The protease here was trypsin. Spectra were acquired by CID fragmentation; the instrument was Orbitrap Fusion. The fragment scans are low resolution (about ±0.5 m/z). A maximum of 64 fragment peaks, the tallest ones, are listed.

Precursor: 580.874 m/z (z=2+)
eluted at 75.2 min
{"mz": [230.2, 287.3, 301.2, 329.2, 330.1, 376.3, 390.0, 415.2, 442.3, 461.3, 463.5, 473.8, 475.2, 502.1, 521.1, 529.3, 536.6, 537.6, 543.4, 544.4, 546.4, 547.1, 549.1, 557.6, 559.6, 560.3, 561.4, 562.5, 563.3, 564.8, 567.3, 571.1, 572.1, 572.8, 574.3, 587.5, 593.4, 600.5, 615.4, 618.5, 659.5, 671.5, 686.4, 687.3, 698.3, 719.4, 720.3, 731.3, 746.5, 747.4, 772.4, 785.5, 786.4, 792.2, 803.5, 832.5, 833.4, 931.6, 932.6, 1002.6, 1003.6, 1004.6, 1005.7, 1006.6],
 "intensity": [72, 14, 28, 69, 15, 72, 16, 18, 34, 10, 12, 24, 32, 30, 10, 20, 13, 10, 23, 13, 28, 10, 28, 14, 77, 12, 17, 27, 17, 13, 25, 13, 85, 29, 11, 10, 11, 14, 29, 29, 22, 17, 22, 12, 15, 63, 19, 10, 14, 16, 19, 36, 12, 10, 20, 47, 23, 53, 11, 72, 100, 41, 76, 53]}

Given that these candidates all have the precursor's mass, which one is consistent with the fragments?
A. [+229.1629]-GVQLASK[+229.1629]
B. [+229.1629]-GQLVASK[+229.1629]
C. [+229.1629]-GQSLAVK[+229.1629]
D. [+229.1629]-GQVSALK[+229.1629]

It's C: [+229.1629]-GQSLAVK[+229.1629].

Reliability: 0.99
Fragment annotation:
  572.1 precursor-H2O 2+
  376.3 y1
  785.5 b6
  615.4 b4
  546.4 y3
  659.5 y4
  686.4 b5
  415.2 b2
  746.5 y5
  287.3 b1
  786.4 b6 M+1
  687.3 b5 M+1